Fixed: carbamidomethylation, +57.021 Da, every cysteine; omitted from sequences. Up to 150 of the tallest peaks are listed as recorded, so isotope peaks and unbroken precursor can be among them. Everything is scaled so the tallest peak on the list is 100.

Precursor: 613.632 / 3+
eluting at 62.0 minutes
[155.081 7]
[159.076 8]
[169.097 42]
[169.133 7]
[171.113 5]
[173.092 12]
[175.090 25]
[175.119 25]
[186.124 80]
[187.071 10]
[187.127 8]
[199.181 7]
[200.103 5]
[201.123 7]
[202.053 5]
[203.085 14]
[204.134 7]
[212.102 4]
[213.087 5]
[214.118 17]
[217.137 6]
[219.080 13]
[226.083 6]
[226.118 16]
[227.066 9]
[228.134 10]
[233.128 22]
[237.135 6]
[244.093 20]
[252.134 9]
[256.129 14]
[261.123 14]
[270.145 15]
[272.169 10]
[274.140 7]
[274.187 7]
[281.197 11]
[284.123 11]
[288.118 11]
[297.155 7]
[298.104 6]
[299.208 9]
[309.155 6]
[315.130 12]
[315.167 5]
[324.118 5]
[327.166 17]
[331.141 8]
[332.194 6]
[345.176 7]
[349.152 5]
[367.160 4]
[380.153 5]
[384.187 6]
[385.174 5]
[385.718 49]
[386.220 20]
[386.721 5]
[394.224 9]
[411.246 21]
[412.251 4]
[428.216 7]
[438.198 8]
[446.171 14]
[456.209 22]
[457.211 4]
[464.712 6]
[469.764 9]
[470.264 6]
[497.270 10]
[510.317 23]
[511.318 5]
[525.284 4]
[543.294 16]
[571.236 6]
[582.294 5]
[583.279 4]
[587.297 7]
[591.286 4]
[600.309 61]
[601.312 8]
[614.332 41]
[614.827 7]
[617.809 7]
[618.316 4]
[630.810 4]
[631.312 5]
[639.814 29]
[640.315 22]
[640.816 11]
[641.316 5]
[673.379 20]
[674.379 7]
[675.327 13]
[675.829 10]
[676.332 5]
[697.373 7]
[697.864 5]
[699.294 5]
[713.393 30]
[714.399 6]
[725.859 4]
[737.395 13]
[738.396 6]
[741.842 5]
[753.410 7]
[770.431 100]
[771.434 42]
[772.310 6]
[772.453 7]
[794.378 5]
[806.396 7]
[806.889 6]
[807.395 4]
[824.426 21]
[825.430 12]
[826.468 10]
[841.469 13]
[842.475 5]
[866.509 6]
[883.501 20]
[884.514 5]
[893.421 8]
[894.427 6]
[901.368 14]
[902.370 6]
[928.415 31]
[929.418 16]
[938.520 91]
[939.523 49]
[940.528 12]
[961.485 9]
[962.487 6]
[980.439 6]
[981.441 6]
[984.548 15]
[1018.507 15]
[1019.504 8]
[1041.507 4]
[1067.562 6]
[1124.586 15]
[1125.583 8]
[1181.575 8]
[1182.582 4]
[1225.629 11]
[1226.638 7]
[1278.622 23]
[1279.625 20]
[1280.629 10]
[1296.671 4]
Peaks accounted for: [(770.431, "y6"), (938.520, "y8"), (939.523, "y8 M+1"), (385.718, "y6^2"), (771.434, "y6 M+1"), (175.090, "a2"), (175.119, "y1"), (510.317, "y4"), (456.209, "internal PATGE"), (411.246, "y3"), (673.379, "y5"), (386.220, "y6^2 M+1"), (327.166, "internal PATG"), (1124.586, "y10"), (270.145, "internal PAT"), (901.368, "b9"), (446.171, "b4"), (203.085, "b2"), (841.469, "y7"), (940.528, "y8 M+2"), (315.130, "internal AQD"), (1225.629, "y11"), (288.118, "internal TGE"), (284.123, "internal DPA"), (469.764, "y8^2"), (252.134, "internal PAT-18"), (394.224, "y3-17"), (1125.583, "y10 M+1"), (331.141, "b3"), (274.187, "y2"), (674.379, "y5 M+1"), (753.410, "y6-17"), (1226.638, "y11 M+1"), (902.370, "b9 M+1"), (470.264, "y8^2 M+1"), (1067.562, "y9"), (386.721, "y6^2 M+2"), (511.318, "y4 M+1"), (385.174, "internal DPAT"), (842.475, "y7 M+1"), (525.284, "y9-18^2"), (412.251, "y3 M+1"), (457.211, "internal PATGE M+1"), (1296.671, "y12")]
Sequence: MAQDPATGEPAPYVHVR (99%)
Calculated monoisotopic mass: 1837.8781 Da; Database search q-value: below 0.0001; Source protein: Proteophosphoglycan (SPO0140, Q5LWU5); Protein positions: 131-147; Organism: Ruegeria pomeroyi; Observed mass: 1837.874 Da
Further peaks fit a co-eluting peptide: NVTATAPYGHSGAYASLR (3+, m/z 612.64): b2 214.118, b3 315.167, y7 737.395, y8 824.426, y9 961.485, y10 1018.507, y11 1181.575, y12 1278.622

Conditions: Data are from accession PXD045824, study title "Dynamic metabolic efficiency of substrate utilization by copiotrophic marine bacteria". Organisms in this study: Alteromonas macleodii and Ruegeria pomeroyi DSS-3. Sample details: strain: DSS-3; material: cells; medium: glucose + acetate. Cleaved with trypsin. What were the spectra measured on? Orbitrap Fusion.